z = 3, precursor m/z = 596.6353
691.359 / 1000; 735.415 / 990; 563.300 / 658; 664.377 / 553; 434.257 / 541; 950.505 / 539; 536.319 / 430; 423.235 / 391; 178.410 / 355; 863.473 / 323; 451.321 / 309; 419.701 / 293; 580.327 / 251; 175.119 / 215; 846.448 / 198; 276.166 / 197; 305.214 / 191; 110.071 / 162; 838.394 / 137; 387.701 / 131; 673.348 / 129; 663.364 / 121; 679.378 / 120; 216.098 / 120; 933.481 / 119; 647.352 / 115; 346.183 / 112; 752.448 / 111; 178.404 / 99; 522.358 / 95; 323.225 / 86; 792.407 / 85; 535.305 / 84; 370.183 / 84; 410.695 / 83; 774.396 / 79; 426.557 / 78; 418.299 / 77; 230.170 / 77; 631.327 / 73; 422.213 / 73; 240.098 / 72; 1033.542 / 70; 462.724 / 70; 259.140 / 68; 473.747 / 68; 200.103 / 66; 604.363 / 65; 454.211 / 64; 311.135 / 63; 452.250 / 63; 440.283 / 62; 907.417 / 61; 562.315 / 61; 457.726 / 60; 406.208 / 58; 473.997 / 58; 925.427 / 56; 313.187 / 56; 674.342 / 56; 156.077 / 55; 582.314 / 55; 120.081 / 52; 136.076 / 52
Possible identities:
* [TMTpro]-EEQM[Oxidation]SQAQLFTR (prob. 99%)
Molecular formula: C69[13C]7H123N19[15N]2O26S | Calculated monoisotopic mass: 1786.8844 Da | Mass error: -0.2 ppm | Bonds covered: 11 of 11 | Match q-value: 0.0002 | Protein: Acyl-coenzyme A thioesterase THEM4 (THEM4, Q5T1C6) | Organism: Homo sapiens
Explained peaks: 175.119 y1; 276.166 y2; 423.235 y3; 536.319 y4; 664.377 y5; 735.415 y6; 863.473 y7; 950.505 y8; 434.257 b1; 563.300 b2; 691.359 b3; 838.394 b4; 925.427 b5; 259.140 y2-17; 406.208 y3-17; 647.352 y5-17; 846.448 y7-17; 933.481 y8-17; 1033.542 y9-64; 673.348 b3-18; 774.396 b4-64; 907.417 b5-18; 535.305 a2; 663.364 a3; 200.103 int. QA; 216.098 int. SQ; 313.187 int. AQL; 120.081 immonium F; 305.214 cleaved tag

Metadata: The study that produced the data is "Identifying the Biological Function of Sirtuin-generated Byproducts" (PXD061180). Material from Homo sapiens was analysed. Sample details: strain: HCT116; material: cell lysate; extract: soluble fraction after 48-58 °C heat gradient; multiplexed treatments: water control, O-acetyl-ADP-ribose, ADP-ribose, nicotinamide, NAD, AMP (1 mM each). Proteolysis was carried out with trypsin. Instrument: Orbitrap Fusion Lumos (fragmentation by HCD).